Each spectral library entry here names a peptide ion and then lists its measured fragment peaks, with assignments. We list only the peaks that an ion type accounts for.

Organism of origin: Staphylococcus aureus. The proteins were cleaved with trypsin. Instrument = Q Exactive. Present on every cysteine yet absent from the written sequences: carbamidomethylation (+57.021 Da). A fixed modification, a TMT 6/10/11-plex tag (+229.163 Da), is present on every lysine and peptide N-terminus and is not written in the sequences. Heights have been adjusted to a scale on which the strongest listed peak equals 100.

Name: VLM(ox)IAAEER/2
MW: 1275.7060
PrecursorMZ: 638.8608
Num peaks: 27
102.055 9 imm(E)
112.087 6 imm(R-NH3)
158.092 10 y(1)-NH3
175.119 67 y(1)
230.170 100 whole tag
287.134 12 y(2)-NH3
301.243 67 a(1)
304.161 70 y(2)
329.238 51 b(1)
414.327 11 a(2)
442.322 30 b(2)
504.241 4 y(4)
525.359 28 b(3)-CH4SO
575.276 11 y(5)
589.357 10 b(3)
688.361 13 y(6)
702.443 8 b(4)
709.480 30 b(5)-CH4SO
771.401 25 y(7)-CH4SO
773.479 7 b(5)
780.518 23 b(6)-CH4SO
844.514 6 b(6)
884.483 50 y(8)-CH4SO
909.560 33 b(7)-CH4SO
948.479 4 y(8)
973.554 5 b(7)
1038.602 9 b(8)-CH4SO
Estimated probability: 0.99

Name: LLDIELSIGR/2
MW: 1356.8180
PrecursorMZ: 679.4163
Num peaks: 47
102.055 11 imm(E)
112.087 11 imm(R-NH3)
157.109 4 y(1)-H2O
158.092 15 y(1)-NH3
175.119 45 y(1)
183.113 3 LS-H2O internal
201.123 7 LS internal
215.114 19 y(2)-NH3
230.170 100 whole tag
232.140 11 y(2)
243.134 7 IE internal
315.260 30 a(1)
328.198 9 y(3)-NH3
342.202 3 LDI internal
343.254 52 b(1)
345.224 6 y(3)
356.219 2 IEL internal
358.161 5 DIE internal
414.245 3 y(4)-H2O
428.343 4 a(2)
432.257 10 y(4)
443.250 4 IELS internal
456.338 17 b(2)
471.244 6 LDIE internal
527.329 3 y(5)-H2O
528.311 3 y(5)-NH3
543.370 2 a(3)
545.341 49 y(5)
571.365 100 b(3)
656.457 3 a(4)
670.411 12 p-H2O²⁺
674.383 13 y(6)
684.449 32 b(4)
769.452 4 y(7)-H2O
785.496 7 a(5)
787.467 97 y(7)
813.491 80 b(5)
885.465 4 y(8)-NH3
898.582 3 a(6)
902.494 28 y(8)
926.576 28 b(6)
985.617 4 a(7)
995.598 24 b(7)-H2O
997.568 2 y(9)-H2O
1013.609 25 b(7)
1015.578 55 y(9)
1108.680 4 b(8)-H2O
Estimated probability: 0.99

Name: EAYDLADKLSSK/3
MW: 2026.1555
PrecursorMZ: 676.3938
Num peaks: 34
102.055 3 imm(E)
136.076 15 imm(Y)
173.129 4 LS-CO internal
201.123 3 LS internal
230.170 100 whole tag
331.218 13 a(1)
350.134 3 AYD internal
359.213 34 b(1)
376.276 25 y(1)
402.255 5 a(2)
430.250 21 b(2)
463.308 14 y(2)
471.350 2 KL internal
550.340 31 y(3)
593.313 11 b(3)
645.418 2 y(4)-H2O
663.424 19 y(4)
708.340 62 b(4)
821.424 13 b(5)
892.463 9 b(6)
1007.487 35 b(7)
1020.682 81 y(5)
1135.708 10 y(6)
1206.745 9 y(7)
1319.831 38 y(8)
1336.750 3 a(8)
1364.746 14 b(8)
1434.857 8 y(9)
1449.834 4 a(9)
1477.830 7 b(9)
1546.845 2 b(10)-H2O
1597.922 7 y(10)
1651.886 2 b(11)
1668.958 13 y(11)
Estimated probability: 0.99

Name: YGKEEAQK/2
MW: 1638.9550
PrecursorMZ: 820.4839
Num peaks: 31
230.170 100 whole tag
365.238 10 a(1)
376.275 34 y(1)
393.233 16 b(1)
422.259 1 a(2)
450.254 5 b(2)
468.780 3 b(4)²⁺
487.305 3 y(2)-NH3
504.334 15 y(2)
533.302 7 b(5)²⁺
568.819 3 b(6)²⁺
575.370 23 y(3)
595.858 3 y(6)²⁺
624.371 20 y(7)²⁺
632.849 6 b(7)²⁺
673.374 2 GKEE internal
686.404 2 y(4)-H2O
704.412 17 y(4)
779.516 6 a(3)
807.511 14 b(3)
833.455 14 y(5)
908.558 5 a(4)
936.554 19 b(4)
1037.602 6 a(5)
1065.597 27 b(5)
1108.636 3 a(6)
1136.635 15 b(6)
1190.713 6 y(6)
1236.692 5 a(7)
1247.734 22 y(7)
1264.692 23 b(7)
Estimated probability: 0.99